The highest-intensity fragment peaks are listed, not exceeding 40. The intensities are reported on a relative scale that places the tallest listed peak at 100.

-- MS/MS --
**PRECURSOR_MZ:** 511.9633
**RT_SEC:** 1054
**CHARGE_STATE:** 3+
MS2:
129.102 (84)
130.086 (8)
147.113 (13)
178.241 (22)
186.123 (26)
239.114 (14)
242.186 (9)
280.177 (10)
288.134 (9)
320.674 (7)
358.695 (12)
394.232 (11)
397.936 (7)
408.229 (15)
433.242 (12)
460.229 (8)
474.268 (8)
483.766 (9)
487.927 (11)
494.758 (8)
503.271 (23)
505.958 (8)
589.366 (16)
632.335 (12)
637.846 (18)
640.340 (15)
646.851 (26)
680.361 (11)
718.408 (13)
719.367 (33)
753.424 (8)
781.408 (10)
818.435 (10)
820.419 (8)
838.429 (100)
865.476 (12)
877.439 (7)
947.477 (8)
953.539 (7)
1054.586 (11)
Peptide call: LKTHTTVIHQLDK - 99%
Modifications: none
Chemical formula: C68H116N20O20
Calculated mass: 1532.8675 Da
Precursor error: +0.4 ppm
Share of listed intensity explained: 34%
Bonds covered: 7 of 12
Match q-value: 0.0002
Protein: LETM1 domain-containing protein 1 (LETMD1, Q6P1Q0)
Neutral mass: 1532.868 Da
Order not fixed by the main ion series: T3-H4, T6-V7, H9-D12
Ions assigned: 129.10 -> y1-H2O; 646.85 -> y11++; 637.85 -> y11-H2O++; 640.34 -> y5; 147.11 -> y1; 1054.59 -> y9; 242.19 -> b2; 474.27 -> y12+++; 130.09 -> y1-NH3; 505.96 -> precursor-H2O+++; 753.42 -> y6; 953.54 -> y8; 320.67 -> y5++
Likely also present: GKGTFESGLK (2+), giving 186.12 -> b2; 680.36 -> y6; 781.41 -> y7; 838.43 -> y8; 877.44 -> b9

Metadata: Source species: Homo sapiens. The proteins were cleaved with trypsin. MS2 spectra: HCD, acquired on Orbitrap Fusion Lumos.